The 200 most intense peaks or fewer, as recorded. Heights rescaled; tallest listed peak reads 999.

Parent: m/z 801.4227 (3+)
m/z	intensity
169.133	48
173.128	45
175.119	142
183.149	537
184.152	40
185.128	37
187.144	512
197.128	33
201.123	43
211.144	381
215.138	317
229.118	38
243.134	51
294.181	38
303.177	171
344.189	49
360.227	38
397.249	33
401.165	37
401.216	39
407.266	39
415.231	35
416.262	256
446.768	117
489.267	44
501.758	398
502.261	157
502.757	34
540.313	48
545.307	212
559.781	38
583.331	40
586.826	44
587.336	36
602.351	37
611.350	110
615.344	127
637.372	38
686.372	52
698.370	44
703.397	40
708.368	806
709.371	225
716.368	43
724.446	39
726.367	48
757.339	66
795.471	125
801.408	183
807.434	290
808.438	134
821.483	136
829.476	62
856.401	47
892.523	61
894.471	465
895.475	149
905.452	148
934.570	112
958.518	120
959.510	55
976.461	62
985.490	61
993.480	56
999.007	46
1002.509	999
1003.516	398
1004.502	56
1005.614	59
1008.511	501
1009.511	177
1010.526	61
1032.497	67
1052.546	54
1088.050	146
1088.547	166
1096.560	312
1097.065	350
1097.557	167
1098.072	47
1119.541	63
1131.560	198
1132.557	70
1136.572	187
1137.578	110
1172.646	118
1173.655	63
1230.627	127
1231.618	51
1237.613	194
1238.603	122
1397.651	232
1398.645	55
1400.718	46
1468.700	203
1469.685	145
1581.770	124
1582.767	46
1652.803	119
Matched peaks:
y1+ +R 175.119
y2+ +Q 303.177
y3+ +I 416.262
y4+ +E 545.307
y5+ +Y 708.368
y6+ +V 807.434
y7+ +S 894.471
y8+ +N 1008.511
y9+ +Q 1136.572
y10+ +T 1237.613
y11+ +C[+57.0215] 1397.651
y12+ +A 1468.700
y13+ +L 1581.770
y14+ +A 1652.803
y18++ 1096.560
b2+ +LP 211.144
b4+ +PV 407.266
b7+ +TK[+114.0429]A 821.483
b8+ +L 934.570
b9+ +A 1005.614
y9-NH3+ 1119.541
y9-H2O++ 559.781
y18-NH3++ 1088.050
b17-NH3++ 985.490
a2+ 183.149
int PV-CO 169.133
int VT-CO 173.128
int AL 185.128
int PV 197.128
int VT 201.123
int EI-CO 215.138
int EI 243.134
int PPV 294.181
int TK[+114.0429]A 415.231
int PVTK[+114.0429] 540.313
int PVTK[+114.0429]A 611.350
int PPVTK[+114.0429] 637.372
a2+ M+1 184.152
y5+ M+1 709.371
y6+ M+1 808.438
y7+ M+1 895.475
y8+ M+1 1009.511
y18-NH3++ M+1 1088.547
y18++ M+1 1097.065
y9+ M+1 1137.578
y11+ M+1 1398.645
y13+ M+1 1582.767
ID: LPPVTK[+114.0429]ALAC[+57.0215]TQNSVYEIQR, probability 0.99
Mods: a diglycine remnant of ubiquitin on K6 and carbamidomethylation on C10 | Matched intensity: 58% | Backbone bonds with an ion: 16 of 19 | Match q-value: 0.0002 | Source protein: Maestro heat-like repeat-containing protein family member 1 (Mroh1, E0CZ22) | Observed mass: 2401.246 Da | Residues whose order the peaks leave open: L1-P2, P3-V4, T5-K6

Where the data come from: Material from Mus musculus was analysed. Experimental condition: material: macrophages; treatment: interleukin-4; extract: K-ε-GG ubiquitin remnant peptide enrichment. Peptides were generated by digestion with trypsin. The mass spectrometer used was Q Exactive, with HCD as the fragmentation method.